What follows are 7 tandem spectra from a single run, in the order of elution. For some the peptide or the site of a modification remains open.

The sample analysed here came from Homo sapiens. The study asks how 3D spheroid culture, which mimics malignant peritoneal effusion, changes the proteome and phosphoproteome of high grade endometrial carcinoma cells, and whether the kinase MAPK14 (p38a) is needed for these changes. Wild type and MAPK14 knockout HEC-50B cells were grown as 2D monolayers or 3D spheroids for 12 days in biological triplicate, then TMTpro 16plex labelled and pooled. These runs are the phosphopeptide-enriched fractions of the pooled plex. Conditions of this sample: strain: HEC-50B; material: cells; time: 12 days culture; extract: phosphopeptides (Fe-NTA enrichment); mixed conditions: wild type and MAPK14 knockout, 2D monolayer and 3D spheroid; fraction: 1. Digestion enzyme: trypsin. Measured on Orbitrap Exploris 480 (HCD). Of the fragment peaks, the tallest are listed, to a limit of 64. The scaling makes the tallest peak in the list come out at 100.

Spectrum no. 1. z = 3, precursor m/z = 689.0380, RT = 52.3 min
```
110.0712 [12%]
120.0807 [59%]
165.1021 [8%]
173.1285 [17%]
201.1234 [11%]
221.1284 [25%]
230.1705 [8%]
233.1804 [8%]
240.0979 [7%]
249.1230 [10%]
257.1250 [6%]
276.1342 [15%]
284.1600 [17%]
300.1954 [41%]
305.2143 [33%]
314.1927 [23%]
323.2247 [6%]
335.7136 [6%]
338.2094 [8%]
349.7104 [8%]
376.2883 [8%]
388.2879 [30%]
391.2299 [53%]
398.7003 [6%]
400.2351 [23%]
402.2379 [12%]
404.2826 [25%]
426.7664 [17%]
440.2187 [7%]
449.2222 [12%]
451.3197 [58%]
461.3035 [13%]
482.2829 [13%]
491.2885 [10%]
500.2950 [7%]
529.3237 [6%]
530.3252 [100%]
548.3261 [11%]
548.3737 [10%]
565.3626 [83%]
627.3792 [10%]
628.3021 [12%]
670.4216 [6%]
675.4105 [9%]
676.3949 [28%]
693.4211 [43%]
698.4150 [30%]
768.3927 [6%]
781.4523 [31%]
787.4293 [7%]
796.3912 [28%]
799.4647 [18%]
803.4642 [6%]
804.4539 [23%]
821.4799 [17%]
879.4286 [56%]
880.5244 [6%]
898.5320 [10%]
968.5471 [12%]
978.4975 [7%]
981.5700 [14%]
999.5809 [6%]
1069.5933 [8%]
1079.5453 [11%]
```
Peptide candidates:
#1 [+304.2071]-VGS[+79.9663]PATVTFQQNK[+304.2071] | 99%
Bonds covered: 10 of 12; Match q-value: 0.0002; Protein's organism: Homo sapiens
Explained peaks:
```
110.0712 [12%] <unknown>
120.0807 [59%] <imm(F)>
165.1021 [8%] <unknown>
173.1285 [17%] <internal TV-CO>
201.1234 [11%] <internal TV>
221.1284 [25%] <internal TF-CO>
230.1705 [8%] <unknown>
233.1804 [8%] <unknown>
240.0979 [7%] <unknown>
249.1230 [10%] <internal TF>
257.1250 [6%] <internal QQ>
276.1342 [15%] <internal FQ>
284.1600 [17%] <unknown>
300.1954 [41%] <unknown>
305.2143 [33%] <tag ion>
314.1927 [23%] <unknown>
323.2247 [6%] <unknown>
335.7136 [6%] <unknown>
338.2094 [8%] <unknown>
349.7104 [8%] <unknown>
376.2883 [8%] <a1>
388.2879 [30%] <unknown>
391.2299 [53%] <unknown>
398.7003 [6%] <unknown>
400.2351 [23%] <unknown>
402.2379 [12%] <unknown>
404.2826 [25%] <b1>
426.7664 [17%] <unknown>
440.2187 [7%] <unknown>
449.2222 [12%] <unknown>
451.3197 [58%] <y1>
461.3035 [13%] <b2>
482.2829 [13%] <unknown>
491.2885 [10%] <unknown>
500.2950 [7%] <unknown>
529.3237 [6%] <unknown>
530.3252 [100%] <b3-H3PO4>
548.3261 [11%] <unknown>
548.3737 [10%] <unknown>
565.3626 [83%] <y2>
627.3792 [10%] <b4-H3PO4>
628.3021 [12%] <b3>
670.4216 [6%] <unknown>
675.4105 [9%] <y3-H2O>
676.3949 [28%] <y3-NH3>
693.4211 [43%] <y3>
698.4150 [30%] <b5-H3PO4>
768.3927 [6%] <a5>
781.4523 [31%] <unknown>
787.4293 [7%] <unknown>
796.3912 [28%] <b5>
799.4647 [18%] <b6-H3PO4>
803.4642 [6%] <y4-H2O>
804.4539 [23%] <y4-NH3>
821.4799 [17%] <y4>
879.4286 [56%] <b6-H2O>
880.5244 [6%] <unknown>
898.5320 [10%] <b7-H3PO4>
968.5471 [12%] <y5>
978.4975 [7%] <b7-H2O>
981.5700 [14%] <unknown>
999.5809 [6%] <b8-H3PO4>
1069.5933 [8%] <y6>
1079.5453 [11%] <b8-H2O>
```

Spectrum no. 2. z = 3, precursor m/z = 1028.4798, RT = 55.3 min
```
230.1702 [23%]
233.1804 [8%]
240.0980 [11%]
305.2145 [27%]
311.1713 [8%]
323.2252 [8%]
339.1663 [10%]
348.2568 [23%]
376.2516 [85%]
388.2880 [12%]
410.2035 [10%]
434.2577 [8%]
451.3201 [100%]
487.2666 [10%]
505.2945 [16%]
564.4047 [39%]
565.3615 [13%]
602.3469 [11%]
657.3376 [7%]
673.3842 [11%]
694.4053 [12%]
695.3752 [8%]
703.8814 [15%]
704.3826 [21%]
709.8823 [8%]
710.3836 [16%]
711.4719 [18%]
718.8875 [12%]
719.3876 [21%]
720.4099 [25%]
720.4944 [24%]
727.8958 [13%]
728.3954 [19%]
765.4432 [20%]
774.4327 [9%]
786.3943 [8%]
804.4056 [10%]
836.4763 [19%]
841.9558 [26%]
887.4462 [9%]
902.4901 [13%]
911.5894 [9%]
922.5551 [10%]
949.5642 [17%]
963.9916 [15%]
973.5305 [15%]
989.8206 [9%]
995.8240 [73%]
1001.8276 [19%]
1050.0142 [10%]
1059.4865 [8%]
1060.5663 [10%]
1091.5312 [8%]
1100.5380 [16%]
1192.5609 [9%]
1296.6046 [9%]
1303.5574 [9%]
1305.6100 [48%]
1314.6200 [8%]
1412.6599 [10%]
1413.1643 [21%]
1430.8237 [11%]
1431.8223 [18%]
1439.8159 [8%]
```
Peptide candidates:
#1 [+304.2071]-APESDT[+79.9663]GDEDQDQERDTVFLK[+304.2071] | 85%
#2 [+304.2071]-APES[+79.9663]DTGDEDQDQERDTVFLK[+304.2071] | 15%
Bonds covered: 11 of 20; Protein's organism: Homo sapiens
Explained peaks for the first candidate:
```
230.1702 [23%] <unknown>
233.1804 [8%] <unknown>
240.0980 [11%] <unknown>
305.2145 [27%] <tag ion>
311.1713 [8%] <unknown>
323.2252 [8%] <unknown>
339.1663 [10%] <unknown>
348.2568 [23%] <a1>
376.2516 [85%] <b1>
388.2880 [12%] <unknown>
410.2035 [10%] <unknown>
434.2577 [8%] <unknown>
451.3201 [100%] <y1>
487.2666 [10%] <unknown>
505.2945 [16%] <y6-NH3++>
564.4047 [39%] <y2>
565.3615 [13%] <unknown>
602.3469 [11%] <b3>
657.3376 [7%] <unknown>
673.3842 [11%] <unknown>
694.4053 [12%] <unknown>
695.3752 [8%] <unknown>
703.8814 [15%] <unknown>
704.3826 [21%] <unknown>
709.8823 [8%] <unknown>
710.3836 [16%] <unknown>
711.4719 [18%] <y3>
718.8875 [12%] <unknown>
719.3876 [21%] <unknown>
720.4099 [25%] <y9++>
720.4944 [24%] <unknown>
727.8958 [13%] <unknown>
728.3954 [19%] <unknown>
765.4432 [20%] <unknown>
774.4327 [9%] <unknown>
786.3943 [8%] <b5-H2O>
804.4056 [10%] <b5>
836.4763 [19%] <unknown>
841.9558 [26%] <y11++>
887.4462 [9%] <b6-H3PO4>
902.4901 [13%] <unknown>
911.5894 [9%] <y5>
922.5551 [10%] <unknown>
949.5642 [17%] <unknown>
963.9916 [15%] <y13++>
973.5305 [15%] <unknown>
989.8206 [9%] <unknown>
995.8240 [73%] <precursor-H3PO4+++>
1001.8276 [19%] <unknown>
1050.0142 [10%] <y15++>
1059.4865 [8%] <b8-H3PO4>
1060.5663 [10%] <unknown>
1091.5312 [8%] <y16-H3PO4++>
1100.5380 [16%] <unknown>
1192.5609 [9%] <y18-H3PO4++>
1296.6046 [9%] <unknown>
1303.5574 [9%] <b10-H3PO4>
1305.6100 [48%] <y20-H3PO4++>
1314.6200 [8%] <unknown>
1412.6599 [10%] <unknown>
1413.1643 [21%] <unknown>
1430.8237 [11%] <unknown>
1431.8223 [18%] <unknown>
1439.8159 [8%] <y9>
```

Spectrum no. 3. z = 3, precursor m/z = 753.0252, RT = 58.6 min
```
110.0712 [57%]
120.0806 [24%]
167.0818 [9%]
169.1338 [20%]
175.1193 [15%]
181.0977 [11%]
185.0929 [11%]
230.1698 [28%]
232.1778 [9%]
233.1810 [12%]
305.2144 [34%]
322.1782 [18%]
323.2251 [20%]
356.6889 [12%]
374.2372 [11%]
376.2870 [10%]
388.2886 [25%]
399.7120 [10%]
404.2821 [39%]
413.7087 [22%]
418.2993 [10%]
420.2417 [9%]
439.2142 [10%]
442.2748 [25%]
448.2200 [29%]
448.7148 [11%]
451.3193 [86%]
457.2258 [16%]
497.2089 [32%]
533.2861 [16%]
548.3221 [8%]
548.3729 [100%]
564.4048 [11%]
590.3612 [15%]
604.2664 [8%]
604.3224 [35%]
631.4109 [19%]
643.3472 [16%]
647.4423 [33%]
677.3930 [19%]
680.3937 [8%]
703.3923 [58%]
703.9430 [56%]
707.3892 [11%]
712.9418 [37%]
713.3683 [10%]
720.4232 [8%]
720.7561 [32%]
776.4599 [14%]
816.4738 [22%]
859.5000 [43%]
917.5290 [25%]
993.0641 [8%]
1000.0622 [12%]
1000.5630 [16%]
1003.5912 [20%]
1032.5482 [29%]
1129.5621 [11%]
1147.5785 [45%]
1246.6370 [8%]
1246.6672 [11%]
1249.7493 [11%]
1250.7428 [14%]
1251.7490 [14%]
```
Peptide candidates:
#1 [+304.2071]-HSNS[+79.9663]NSVDDTIVALNMR | 98%
Bonds covered: 11 of 16; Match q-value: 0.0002; Protein's organism: Homo sapiens
Explained peaks:
```
110.0712 [57%] <imm(H)>
120.0806 [24%] <unknown>
167.0818 [9%] <unknown>
169.1338 [20%] <unknown>
175.1193 [15%] <y1>
181.0977 [11%] <unknown>
185.0929 [11%] <unknown>
230.1698 [28%] <unknown>
232.1778 [9%] <unknown>
233.1810 [12%] <unknown>
305.2144 [34%] <tag ion>
322.1782 [18%] <b3++>
323.2251 [20%] <unknown>
356.6889 [12%] <b4-H3PO4++>
374.2372 [11%] <unknown>
376.2870 [10%] <unknown>
388.2886 [25%] <unknown>
399.7120 [10%] <unknown>
404.2821 [39%] <unknown>
413.7087 [22%] <b5-H3PO4++>
418.2993 [10%] <unknown>
420.2417 [9%] <unknown>
439.2142 [10%] <unknown>
442.2748 [25%] <b1>
448.2200 [29%] <unknown>
448.7148 [11%] <unknown>
451.3193 [86%] <unknown>
457.2258 [16%] <b6-H3PO4++>
497.2089 [32%] <b6-H2O++>
533.2861 [16%] <y4>
548.3221 [8%] <unknown>
548.3729 [100%] <unknown>
564.4048 [11%] <unknown>
590.3612 [15%] <unknown>
604.2664 [8%] <unknown>
604.3224 [35%] <y5>
631.4109 [19%] <unknown>
643.3472 [16%] <b3>
647.4423 [33%] <unknown>
677.3930 [19%] <unknown>
680.3937 [8%] <unknown>
703.3923 [58%] <y6>
703.9430 [56%] <unknown>
707.3892 [11%] <unknown>
712.9418 [37%] <unknown>
713.3683 [10%] <unknown>
720.4232 [8%] <unknown>
720.7561 [32%] <unknown>
776.4599 [14%] <unknown>
816.4738 [22%] <y7>
859.5000 [43%] <unknown>
917.5290 [25%] <y8>
993.0641 [8%] <unknown>
1000.0622 [12%] <unknown>
1000.5630 [16%] <unknown>
1003.5912 [20%] <unknown>
1032.5482 [29%] <y9>
1129.5621 [11%] <y10-H2O>
1147.5785 [45%] <y10>
1246.6370 [8%] <y11>
1246.6672 [11%] <unknown>
1249.7493 [11%] <unknown>
1250.7428 [14%] <unknown>
1251.7490 [14%] <unknown>
```

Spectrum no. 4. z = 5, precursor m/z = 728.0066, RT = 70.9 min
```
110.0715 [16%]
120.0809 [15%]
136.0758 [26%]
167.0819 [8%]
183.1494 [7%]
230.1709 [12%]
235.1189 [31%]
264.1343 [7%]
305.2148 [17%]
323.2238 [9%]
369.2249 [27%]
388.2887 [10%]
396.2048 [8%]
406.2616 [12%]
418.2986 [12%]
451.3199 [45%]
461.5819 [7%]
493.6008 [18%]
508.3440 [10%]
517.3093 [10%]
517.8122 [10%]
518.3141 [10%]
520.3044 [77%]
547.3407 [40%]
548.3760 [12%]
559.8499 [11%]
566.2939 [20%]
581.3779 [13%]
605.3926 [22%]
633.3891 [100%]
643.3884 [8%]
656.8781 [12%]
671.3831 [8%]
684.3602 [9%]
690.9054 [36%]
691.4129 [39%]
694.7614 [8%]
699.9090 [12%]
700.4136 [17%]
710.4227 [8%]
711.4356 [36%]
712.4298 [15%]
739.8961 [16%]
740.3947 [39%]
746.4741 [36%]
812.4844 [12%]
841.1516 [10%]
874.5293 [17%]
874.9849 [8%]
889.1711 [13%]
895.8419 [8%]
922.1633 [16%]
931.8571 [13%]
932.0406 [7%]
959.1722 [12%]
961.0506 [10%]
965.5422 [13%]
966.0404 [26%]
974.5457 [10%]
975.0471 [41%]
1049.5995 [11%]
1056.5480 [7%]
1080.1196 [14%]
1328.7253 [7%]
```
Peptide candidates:
#1 [+304.2071]-TNILQYASTRPPTLSPIPHIPRS[+79.9663]PYK[+304.2071] | 90%
Bonds covered: 10 of 25; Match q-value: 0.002; Protein's organism: Homo sapiens
Explained peaks:
```
110.0715 [16%] <imm(H)>
120.0809 [15%] <unknown>
136.0758 [26%] <imm(Y)>
167.0819 [8%] <unknown>
183.1494 [7%] <unknown>
230.1709 [12%] <unknown>
235.1189 [31%] <internal PH>
264.1343 [7%] <unknown>
305.2148 [17%] <tag ion>
323.2238 [9%] <unknown>
369.2249 [27%] <unknown>
388.2887 [10%] <unknown>
396.2048 [8%] <unknown>
406.2616 [12%] <b1>
418.2986 [12%] <unknown>
451.3199 [45%] <y1>
461.5819 [7%] <unknown>
493.6008 [18%] <y9+++>
508.3440 [10%] <unknown>
517.3093 [10%] <y6-H3PO4++>
517.8122 [10%] <y6-H3PO4++ isotope>
518.3141 [10%] <y6-H3PO4++ 2nd isotope>
520.3044 [77%] <b2>
547.3407 [40%] <unknown>
548.3760 [12%] <unknown>
559.8499 [11%] <unknown>
566.2939 [20%] <y6++>
581.3779 [13%] <unknown>
605.3926 [22%] <a3>
633.3891 [100%] <b3>
643.3884 [8%] <unknown>
656.8781 [12%] <unknown>
671.3831 [8%] <unknown>
684.3602 [9%] <unknown>
690.9054 [36%] <y9-H3PO4++>
691.4129 [39%] <y9-H3PO4++ isotope>
694.7614 [8%] <unknown>
699.9090 [12%] <unknown>
700.4136 [17%] <unknown>
710.4227 [8%] <unknown>
711.4356 [36%] <y3>
712.4298 [15%] <unknown>
739.8961 [16%] <y9++>
740.3947 [39%] <unknown>
746.4741 [36%] <b4>
812.4844 [12%] <unknown>
841.1516 [10%] <unknown>
874.5293 [17%] <b5>
874.9849 [8%] <unknown>
889.1711 [13%] <unknown>
895.8419 [8%] <unknown>
922.1633 [16%] <unknown>
931.8571 [13%] <unknown>
932.0406 [7%] <unknown>
959.1722 [12%] <unknown>
961.0506 [10%] <unknown>
965.5422 [13%] <b15-H2O++>
966.0404 [26%] <b15-NH3++>
974.5457 [10%] <b15++>
975.0471 [41%] <unknown>
1049.5995 [11%] <unknown>
1056.5480 [7%] <unknown>
1080.1196 [14%] <unknown>
1328.7253 [7%] <unknown>
```

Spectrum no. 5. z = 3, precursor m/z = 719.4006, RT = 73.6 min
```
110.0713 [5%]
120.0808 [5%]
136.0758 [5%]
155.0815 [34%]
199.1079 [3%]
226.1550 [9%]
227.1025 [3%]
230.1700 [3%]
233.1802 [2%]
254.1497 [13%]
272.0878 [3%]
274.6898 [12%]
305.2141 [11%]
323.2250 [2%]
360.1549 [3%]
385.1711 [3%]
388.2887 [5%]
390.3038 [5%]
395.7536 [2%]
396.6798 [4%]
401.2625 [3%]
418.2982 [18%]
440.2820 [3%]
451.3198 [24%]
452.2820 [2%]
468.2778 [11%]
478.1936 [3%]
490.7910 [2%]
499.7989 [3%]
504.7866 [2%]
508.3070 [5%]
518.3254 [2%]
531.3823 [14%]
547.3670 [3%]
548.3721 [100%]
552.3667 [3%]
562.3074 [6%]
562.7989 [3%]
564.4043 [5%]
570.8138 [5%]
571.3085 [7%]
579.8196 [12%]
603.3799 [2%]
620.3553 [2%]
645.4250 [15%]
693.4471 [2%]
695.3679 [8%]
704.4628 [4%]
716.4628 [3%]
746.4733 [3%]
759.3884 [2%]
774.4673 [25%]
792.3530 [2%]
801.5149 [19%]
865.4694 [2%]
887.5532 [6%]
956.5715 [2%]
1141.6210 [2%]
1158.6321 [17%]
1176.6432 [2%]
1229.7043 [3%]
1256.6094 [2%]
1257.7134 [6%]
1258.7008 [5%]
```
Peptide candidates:
#1 [+304.2071]-ILNELS[+79.9663]SDVPGVPK[+304.2071] | 55%
#2 [+304.2071]-ILNELSS[+79.9663]DVPGVPK[+304.2071] | 40%
Protein's organism: Homo sapiens
Explained peaks for the first candidate:
```
110.0713 [5%] <unknown>
120.0808 [5%] <unknown>
136.0758 [5%] <unknown>
155.0815 [34%] <internal PG>
199.1079 [3%] <unknown>
226.1550 [9%] <unknown>
227.1025 [3%] <unknown>
230.1700 [3%] <unknown>
233.1802 [2%] <unknown>
254.1497 [13%] <internal VPG>
272.0878 [3%] <unknown>
274.6898 [12%] <y2++>
305.2141 [11%] <tag ion>
323.2250 [2%] <unknown>
360.1549 [3%] <unknown>
385.1711 [3%] <unknown>
388.2887 [5%] <unknown>
390.3038 [5%] <a1>
395.7536 [2%] <unknown>
396.6798 [4%] <unknown>
401.2625 [3%] <y5++>
418.2982 [18%] <b1>
440.2820 [3%] <unknown>
451.3198 [24%] <y1>
452.2820 [2%] <unknown>
468.2778 [11%] <unknown>
478.1936 [3%] <unknown>
490.7910 [2%] <unknown>
499.7989 [3%] <y7-NH3++>
504.7866 [2%] <unknown>
508.3070 [5%] <y7++>
518.3254 [2%] <unknown>
531.3823 [14%] <b2>
547.3670 [3%] <unknown>
548.3721 [100%] <y2>
552.3667 [3%] <unknown>
562.3074 [6%] <unknown>
562.7989 [3%] <unknown>
564.4043 [5%] <unknown>
570.8138 [5%] <unknown>
571.3085 [7%] <unknown>
579.8196 [12%] <unknown>
603.3799 [2%] <unknown>
620.3553 [2%] <unknown>
645.4250 [15%] <b3>
693.4471 [2%] <unknown>
695.3679 [8%] <unknown>
704.4628 [4%] <y4>
716.4628 [3%] <unknown>
746.4733 [3%] <a4>
759.3884 [2%] <unknown>
774.4673 [25%] <b4>
792.3530 [2%] <unknown>
801.5149 [19%] <y5>
865.4694 [2%] <unknown>
887.5532 [6%] <b5>
956.5715 [2%] <b6-H3PO4>
1141.6210 [2%] <unknown>
1158.6321 [17%] <b8-H3PO4>
1176.6432 [2%] <unknown>
1229.7043 [3%] <unknown>
1256.6094 [2%] <b8>
1257.7134 [6%] <unknown>
1258.7008 [5%] <unknown>
```

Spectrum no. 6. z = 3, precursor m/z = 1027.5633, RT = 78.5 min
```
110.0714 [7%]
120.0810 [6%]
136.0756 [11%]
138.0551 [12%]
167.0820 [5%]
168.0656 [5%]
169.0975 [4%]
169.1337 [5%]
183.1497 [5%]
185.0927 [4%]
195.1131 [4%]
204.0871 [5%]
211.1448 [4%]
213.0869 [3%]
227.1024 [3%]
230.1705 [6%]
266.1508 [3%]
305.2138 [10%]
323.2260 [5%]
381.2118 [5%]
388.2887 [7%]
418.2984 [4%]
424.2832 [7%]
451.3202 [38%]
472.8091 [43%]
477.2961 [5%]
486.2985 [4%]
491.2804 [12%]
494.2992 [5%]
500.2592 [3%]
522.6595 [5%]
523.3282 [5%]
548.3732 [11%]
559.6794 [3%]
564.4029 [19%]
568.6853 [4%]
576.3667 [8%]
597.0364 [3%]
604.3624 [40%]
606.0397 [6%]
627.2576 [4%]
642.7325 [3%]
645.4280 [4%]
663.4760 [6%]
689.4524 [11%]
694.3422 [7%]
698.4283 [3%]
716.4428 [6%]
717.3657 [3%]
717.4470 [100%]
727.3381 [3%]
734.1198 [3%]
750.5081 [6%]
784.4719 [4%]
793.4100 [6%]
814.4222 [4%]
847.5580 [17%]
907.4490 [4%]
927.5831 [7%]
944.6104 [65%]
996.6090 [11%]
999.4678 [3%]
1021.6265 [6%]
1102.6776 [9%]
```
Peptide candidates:
#1 [+304.2071]-GELIPIS[+79.9663]PSTEVGGSGIGTPPSVLK[+304.2071] | 85%
#2 [+304.2071]-GELIPISPS[+79.9663]TEVGGSGIGTPPSVLK[+304.2071] | 5%
Bonds covered: 12 of 24; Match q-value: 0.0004; Protein's organism: Homo sapiens
Explained peaks for the first candidate:
```
110.0714 [7%] <unknown>
120.0810 [6%] <unknown>
136.0756 [11%] <unknown>
138.0551 [12%] <unknown>
167.0820 [5%] <internal PS-H2O>
168.0656 [5%] <unknown>
169.0975 [4%] <unknown>
169.1337 [5%] <unknown>
183.1497 [5%] <internal IP-CO>
185.0927 [4%] <internal PS>
195.1131 [4%] <internal PP>
204.0871 [5%] <unknown>
211.1448 [4%] <internal IP>
213.0869 [3%] <unknown>
227.1024 [3%] <unknown>
230.1705 [6%] <unknown>
266.1508 [3%] <unknown>
305.2138 [10%] <tag ion>
323.2260 [5%] <unknown>
381.2118 [5%] <internal PPSV>
388.2887 [7%] <unknown>
418.2984 [4%] <unknown>
424.2832 [7%] <y5++>
451.3202 [38%] <y1>
472.8091 [43%] <y6++>
477.2961 [5%] <unknown>
486.2985 [4%] <unknown>
491.2804 [12%] <b2>
494.2992 [5%] <internal PPSVL>
500.2592 [3%] <unknown>
522.6595 [5%] <unknown>
523.3282 [5%] <y7++>
548.3732 [11%] <unknown>
559.6794 [3%] <unknown>
564.4029 [19%] <y2>
568.6853 [4%] <unknown>
576.3667 [8%] <a3>
597.0364 [3%] <unknown>
604.3624 [40%] <b3>
606.0397 [6%] <unknown>
627.2576 [4%] <unknown>
642.7325 [3%] <unknown>
645.4280 [4%] <unknown>
663.4760 [6%] <y3>
689.4524 [11%] <a4>
694.3422 [7%] <unknown>
698.4283 [3%] <unknown>
716.4428 [6%] <unknown>
717.3657 [3%] <unknown>
717.4470 [100%] <b4>
727.3381 [3%] <unknown>
734.1198 [3%] <unknown>
750.5081 [6%] <y4>
784.4719 [4%] <unknown>
793.4100 [6%] <unknown>
814.4222 [4%] <unknown>
847.5580 [17%] <y5>
907.4490 [4%] <unknown>
927.5831 [7%] <b6>
944.6104 [65%] <y6>
996.6090 [11%] <b7-H3PO4>
999.4678 [3%] <unknown>
1021.6265 [6%] <unknown>
1102.6776 [9%] <y8>
```

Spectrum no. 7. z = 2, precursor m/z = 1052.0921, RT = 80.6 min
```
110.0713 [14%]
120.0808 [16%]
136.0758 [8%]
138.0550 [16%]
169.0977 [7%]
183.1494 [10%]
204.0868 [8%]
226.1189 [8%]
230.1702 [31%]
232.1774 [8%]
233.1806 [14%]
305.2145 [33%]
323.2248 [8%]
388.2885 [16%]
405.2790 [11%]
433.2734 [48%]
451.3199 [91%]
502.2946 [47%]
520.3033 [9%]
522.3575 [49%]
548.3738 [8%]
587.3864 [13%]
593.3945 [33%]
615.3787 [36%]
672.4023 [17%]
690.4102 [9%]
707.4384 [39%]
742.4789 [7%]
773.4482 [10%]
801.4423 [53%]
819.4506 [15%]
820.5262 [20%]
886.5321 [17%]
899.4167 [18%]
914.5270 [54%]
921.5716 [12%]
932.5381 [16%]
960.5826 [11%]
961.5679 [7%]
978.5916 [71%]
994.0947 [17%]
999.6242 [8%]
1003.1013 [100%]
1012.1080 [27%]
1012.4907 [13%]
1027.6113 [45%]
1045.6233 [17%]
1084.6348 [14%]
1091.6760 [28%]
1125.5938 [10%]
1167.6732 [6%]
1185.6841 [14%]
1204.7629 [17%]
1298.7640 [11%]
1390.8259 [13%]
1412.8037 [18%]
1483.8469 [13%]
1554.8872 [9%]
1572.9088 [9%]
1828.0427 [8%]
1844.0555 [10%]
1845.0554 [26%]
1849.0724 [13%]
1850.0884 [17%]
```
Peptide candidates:
#1 [+304.2071]-QS[+79.9663]LGELIGTLNAAK[+304.2071] | 99%
Bonds covered: 11 of 13; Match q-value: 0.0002; Protein's organism: Homo sapiens
Explained peaks:
```
110.0713 [14%] <unknown>
120.0808 [16%] <unknown>
136.0758 [8%] <unknown>
138.0550 [16%] <unknown>
169.0977 [7%] <unknown>
183.1494 [10%] <unknown>
204.0868 [8%] <unknown>
226.1189 [8%] <unknown>
230.1702 [31%] <unknown>
232.1774 [8%] <unknown>
233.1806 [14%] <unknown>
305.2145 [33%] <tag ion>
323.2248 [8%] <unknown>
388.2885 [16%] <unknown>
405.2790 [11%] <a1>
433.2734 [48%] <b1>
451.3199 [91%] <y1>
502.2946 [47%] <b2-H3PO4>
520.3033 [9%] <unknown>
522.3575 [49%] <y2>
548.3738 [8%] <unknown>
587.3864 [13%] <unknown>
593.3945 [33%] <y3>
615.3787 [36%] <b3-H3PO4>
672.4023 [17%] <b4-H3PO4>
690.4102 [9%] <y4-NH3>
707.4384 [39%] <y4>
742.4789 [7%] <unknown>
773.4482 [10%] <unknown>
801.4423 [53%] <b5-H3PO4>
819.4506 [15%] <unknown>
820.5262 [20%] <y5>
886.5321 [17%] <unknown>
899.4167 [18%] <b5>
914.5270 [54%] <b6-H3PO4>
921.5716 [12%] <y6>
932.5381 [16%] <unknown>
960.5826 [11%] <y7-H2O>
961.5679 [7%] <y7-NH3>
978.5916 [71%] <y7>
994.0947 [17%] <unknown>
999.6242 [8%] <unknown>
1003.1013 [100%] <precursor-H3PO4++>
1012.1080 [27%] <unknown>
1012.4907 [13%] <unknown>
1027.6113 [45%] <b7-H3PO4>
1045.6233 [17%] <unknown>
1084.6348 [14%] <b8-H3PO4>
1091.6760 [28%] <y8>
1125.5938 [10%] <b7>
1167.6732 [6%] <unknown>
1185.6841 [14%] <b9-H3PO4>
1204.7629 [17%] <y9>
1298.7640 [11%] <b10-H3PO4>
1390.8259 [13%] <y11>
1412.8037 [18%] <b11-H3PO4>
1483.8469 [13%] <b12-H3PO4>
1554.8872 [9%] <b13-H3PO4>
1572.9088 [9%] <unknown>
1828.0427 [8%] <unknown>
1844.0555 [10%] <unknown>
1845.0554 [26%] <unknown>
1849.0724 [13%] <unknown>
1850.0884 [17%] <unknown>
```